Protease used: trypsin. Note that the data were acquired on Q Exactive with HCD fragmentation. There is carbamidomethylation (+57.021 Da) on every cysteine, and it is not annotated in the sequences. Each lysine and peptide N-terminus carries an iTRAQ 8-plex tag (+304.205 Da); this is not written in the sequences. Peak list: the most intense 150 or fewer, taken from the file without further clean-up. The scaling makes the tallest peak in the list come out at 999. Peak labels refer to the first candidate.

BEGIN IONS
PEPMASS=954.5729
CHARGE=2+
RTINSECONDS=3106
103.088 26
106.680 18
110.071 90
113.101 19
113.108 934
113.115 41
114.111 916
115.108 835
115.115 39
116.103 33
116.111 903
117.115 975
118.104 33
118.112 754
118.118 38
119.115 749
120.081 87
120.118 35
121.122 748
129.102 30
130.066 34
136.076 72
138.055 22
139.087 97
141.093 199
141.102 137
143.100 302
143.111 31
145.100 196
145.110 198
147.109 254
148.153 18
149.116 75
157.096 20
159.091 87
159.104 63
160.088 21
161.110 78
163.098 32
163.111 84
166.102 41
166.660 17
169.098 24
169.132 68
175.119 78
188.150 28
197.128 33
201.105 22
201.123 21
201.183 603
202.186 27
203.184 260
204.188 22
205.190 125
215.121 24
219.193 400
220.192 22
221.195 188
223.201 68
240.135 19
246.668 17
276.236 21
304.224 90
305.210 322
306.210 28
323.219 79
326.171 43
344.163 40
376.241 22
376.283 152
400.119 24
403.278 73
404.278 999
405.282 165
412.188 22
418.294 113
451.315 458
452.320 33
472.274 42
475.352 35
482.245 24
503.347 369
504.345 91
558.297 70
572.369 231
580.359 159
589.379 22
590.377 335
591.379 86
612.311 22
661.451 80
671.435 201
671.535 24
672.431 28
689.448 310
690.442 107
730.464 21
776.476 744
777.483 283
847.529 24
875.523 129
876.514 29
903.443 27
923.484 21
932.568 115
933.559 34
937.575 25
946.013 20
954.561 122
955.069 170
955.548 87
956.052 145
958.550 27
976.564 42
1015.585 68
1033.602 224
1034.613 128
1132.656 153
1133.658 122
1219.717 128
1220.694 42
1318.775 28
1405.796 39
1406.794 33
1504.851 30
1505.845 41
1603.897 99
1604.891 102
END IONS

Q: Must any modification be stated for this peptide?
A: No, none to report.

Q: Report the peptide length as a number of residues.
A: Peptide length = 12 residues.

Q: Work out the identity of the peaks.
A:
ion	m/z
y1 +K	451.315
y2 +E	580.359
y4 +PV	776.476
y6 +GV	932.568
y9 +VWT	1318.775
y10 +S	1405.796
y11 +V	1504.851
b1 +V	404.278
b2 +V	503.347
b3 +S	590.377
b4 +V	689.448
b5 +W	875.523
b6 +T	976.564
b7 +G	1033.602
b8 +V	1132.656
b3-H2O	572.369
b4-H2O	671.435
b6-H2O	958.550
b7-H2O	1015.585
a1	376.283
a2	475.352
a4	661.451
a5	847.529
internal-GV-CO	129.102
internal-GV	157.096
internal-VP-CO	169.132
internal-VP	197.128
internal-PVE	326.171
Imm-W	159.091
whole tag	305.210
reporter	113.101
reporter	113.108
reporter	113.115
reporter	114.111
reporter	115.108
reporter	115.115
reporter	116.103
reporter	116.111
reporter	117.115
reporter	118.104
reporter	118.112
reporter	118.118
reporter	119.115
reporter	120.118
reporter	121.122
whole tag M+1	306.210
b1 M+1	405.282
y1 M+1	452.320
b3 M+1	591.379
y4 M+1	777.483
b7 M+1	1034.613
b8 M+1	1133.658
y10 M+1	1406.794
y11 M+1	1505.845

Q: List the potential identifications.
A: VVSVWTGVPVEK (near certain)

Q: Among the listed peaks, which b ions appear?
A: b1, b2, b3, b4, b5, b6, b7 and b8.

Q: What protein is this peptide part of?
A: Uncharacterized protein (PCOR1329_LOCUS12092, A0ABN9QL59, Prorocentrum cordatum), residues 499 to 510; it is shared, with other genes numbering 1.